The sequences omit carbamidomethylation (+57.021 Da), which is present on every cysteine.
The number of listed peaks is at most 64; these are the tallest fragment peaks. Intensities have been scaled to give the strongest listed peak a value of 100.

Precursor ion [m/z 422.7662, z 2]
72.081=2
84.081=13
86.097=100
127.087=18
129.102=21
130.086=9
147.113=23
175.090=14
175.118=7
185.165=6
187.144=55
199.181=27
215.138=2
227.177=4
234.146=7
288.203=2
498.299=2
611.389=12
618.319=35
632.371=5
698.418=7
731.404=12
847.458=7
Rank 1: LRDLLSK, probability 55%
Peaks accounted for:
72.081=2 unassigned
84.081=13 imm. K-NH3
86.097=100 imm. L/I
127.087=18 unassigned
129.102=21 y_1-H2O
130.086=9 y_1-NH3
147.113=23 y_1
175.090=14 unassigned
175.118=7 unassigned
185.165=6 unassigned
187.144=55 unassigned
199.181=27 LL-CO internal
215.138=2 unassigned
227.177=4 LL internal
234.146=7 y_2
288.203=2 unassigned
498.299=2 b_4
611.389=12 b_5
618.319=35 unassigned
632.371=5 unassigned
698.418=7 b_6
731.404=12 unassigned
847.458=7 unassigned

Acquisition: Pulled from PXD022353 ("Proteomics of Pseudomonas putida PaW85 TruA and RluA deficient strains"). Source species: Pseudomonas putida KT2440. Recorded for this sample: strain: PaW85 (KT2440 isogenic); material: whole cells; genotype: wild type; medium: M9 glucose + casamino acids; time: mid-log phase. Peptides were produced with trypsin as the protease. Acquisition was done on LTQ Orbitrap XL.